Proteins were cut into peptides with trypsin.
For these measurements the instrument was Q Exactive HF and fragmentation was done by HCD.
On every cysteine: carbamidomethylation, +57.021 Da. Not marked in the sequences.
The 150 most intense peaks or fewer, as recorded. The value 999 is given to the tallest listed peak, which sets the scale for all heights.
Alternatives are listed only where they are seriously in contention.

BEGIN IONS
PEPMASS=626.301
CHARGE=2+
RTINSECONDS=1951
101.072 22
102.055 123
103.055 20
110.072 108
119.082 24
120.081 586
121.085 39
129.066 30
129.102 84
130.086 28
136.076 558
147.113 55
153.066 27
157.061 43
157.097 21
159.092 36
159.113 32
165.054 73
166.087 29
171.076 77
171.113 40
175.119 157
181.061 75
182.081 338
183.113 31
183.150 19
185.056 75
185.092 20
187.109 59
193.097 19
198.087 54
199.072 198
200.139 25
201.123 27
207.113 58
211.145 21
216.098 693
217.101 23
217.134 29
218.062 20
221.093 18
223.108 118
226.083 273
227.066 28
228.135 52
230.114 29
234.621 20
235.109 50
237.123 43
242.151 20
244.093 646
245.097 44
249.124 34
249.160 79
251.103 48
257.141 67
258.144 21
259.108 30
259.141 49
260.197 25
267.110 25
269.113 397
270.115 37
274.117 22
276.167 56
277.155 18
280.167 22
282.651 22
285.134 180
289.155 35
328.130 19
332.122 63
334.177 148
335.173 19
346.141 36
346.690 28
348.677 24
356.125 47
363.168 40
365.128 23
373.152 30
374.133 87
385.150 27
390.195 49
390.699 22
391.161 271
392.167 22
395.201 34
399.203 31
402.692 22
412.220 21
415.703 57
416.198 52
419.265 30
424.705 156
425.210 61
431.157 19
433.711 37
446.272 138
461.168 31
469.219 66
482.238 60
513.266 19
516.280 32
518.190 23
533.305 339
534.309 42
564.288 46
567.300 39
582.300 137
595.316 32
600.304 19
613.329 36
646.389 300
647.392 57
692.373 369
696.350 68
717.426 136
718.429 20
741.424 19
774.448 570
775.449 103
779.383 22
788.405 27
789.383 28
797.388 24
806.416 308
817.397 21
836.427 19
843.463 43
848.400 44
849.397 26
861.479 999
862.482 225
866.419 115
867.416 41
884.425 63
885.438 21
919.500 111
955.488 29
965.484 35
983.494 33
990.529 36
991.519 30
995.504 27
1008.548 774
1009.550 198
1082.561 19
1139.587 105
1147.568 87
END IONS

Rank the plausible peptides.
HFPSINTSVSY (very strong)

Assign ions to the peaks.
y1 182.081 | y2 269.113 | b2 285.134 | b4 469.219 | b5 582.300 | b6 696.350 | b6++ 348.677 | b7 797.388 | b7++ 399.203 | b8 884.425 | b9 983.494 | y2-H2O 251.103 | b5-H2O 564.288 | b5-H2O++ 282.651 | b7-H2O 779.383 | b7-H2O++ 390.195 | b8-H2O 866.419 | b8-H2O++ 433.711 | b9-H2O 965.484 | a2 257.141 | internal PSIN 412.220 | internal PSINT 513.266 | imm. H 110.072 | imm. F 120.081 | imm. Y 136.076 | imm. F iso1 121.085 | a2 iso1 258.144 | y2 iso1 270.115 | b7-H2O++ iso1 390.699 | b8-H2O iso1 867.416

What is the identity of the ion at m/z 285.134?
The ion at m/z 285.134 is b2, corresponding to the first 2 residues (HF), charge 1+.

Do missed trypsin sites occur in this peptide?
Missed cleavages: none.

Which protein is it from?
V-type proton ATPase catalytic subunit A (VMA1, P17255), residues 905 to 915.

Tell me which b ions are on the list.
b2, b4, b5, b6, b7, b8 and b9.